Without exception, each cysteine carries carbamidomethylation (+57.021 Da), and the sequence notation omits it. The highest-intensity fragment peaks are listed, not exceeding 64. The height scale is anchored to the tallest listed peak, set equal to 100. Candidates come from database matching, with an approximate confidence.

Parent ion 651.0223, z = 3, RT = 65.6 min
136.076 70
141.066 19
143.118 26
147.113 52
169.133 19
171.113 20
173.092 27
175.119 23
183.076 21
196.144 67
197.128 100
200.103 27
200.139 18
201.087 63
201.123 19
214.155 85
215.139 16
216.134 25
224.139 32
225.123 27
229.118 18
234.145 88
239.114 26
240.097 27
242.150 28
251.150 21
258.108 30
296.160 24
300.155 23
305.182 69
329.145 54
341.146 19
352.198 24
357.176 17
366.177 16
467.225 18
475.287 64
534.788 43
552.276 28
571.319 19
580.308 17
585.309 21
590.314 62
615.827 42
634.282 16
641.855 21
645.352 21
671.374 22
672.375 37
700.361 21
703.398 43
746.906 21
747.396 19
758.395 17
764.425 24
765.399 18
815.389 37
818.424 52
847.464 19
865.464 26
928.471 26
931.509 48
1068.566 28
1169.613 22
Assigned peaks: {"143.118": "int GI-CO", "147.113": "y(1)", "171.113": "int GI", "173.092": "int AE-CO", "183.076": "int AE-H2O", "197.128": "int LT-H2O", "201.087": "int AE", "201.123": "y(4)-NH3++", "214.155": "a(2)", "215.139": "int LT", "216.134": "y(2)-H2O", "224.139": "b(2)-H2O", "225.123": "b(2)-NH3", "229.118": "int LD", "234.145": "y(2)", "239.114": "int TH", "240.097": "int EQ-H2O", "242.150": "b(2)", "251.150": "int HL", "258.108": "int EQ", "296.160": "b(3)-NH3", "305.182": "y(3)", "329.145": "int AEQ", "352.198": "int LTH", "357.176": "int EQV", "366.177": "int HLD", "467.225": "int THLD", "475.287": "y(5)", "534.788": "y(10)++", "552.276": "b(5)-H2O", "585.309": "y(11)++", "590.314": "y(6)", "615.827": "b(11)-H2O++", "641.855": "y(12)++", "645.352": "p-NH3+++", "672.375": "b(12)-H2O++", "703.398": "y(7)", "746.906": "y(14)-NH3++", "758.395": "b(14)-H2O++", "764.425": "b(7)-H2O", "818.424": "y(8)", "931.509": "y(9)", "1068.566": "y(10)", "1169.613": "y(11)"}
Proposed peptide: QLAEQVLTHLDLN[Deamidated]GIASK
Match probability: 99%
Also possible: n/a
Modified residues: deamidation on N13
Elemental formula: C85H143N23O29
Mass error: +1.5 ppm
Bonds covered: 12 of 17
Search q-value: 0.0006
From protein: Arginine--tRNA ligase (argS, Q8XCH2)
Protein's organism: Escherichia coli
Order not fixed by the main ion series: Q1-L2, A3-V6, G14-I15

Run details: The biological source of the sample is Escherichia coli. Digestion: trypsin. The measurements used Q Exactive as the mass spectrometer and HCD for fragmentation.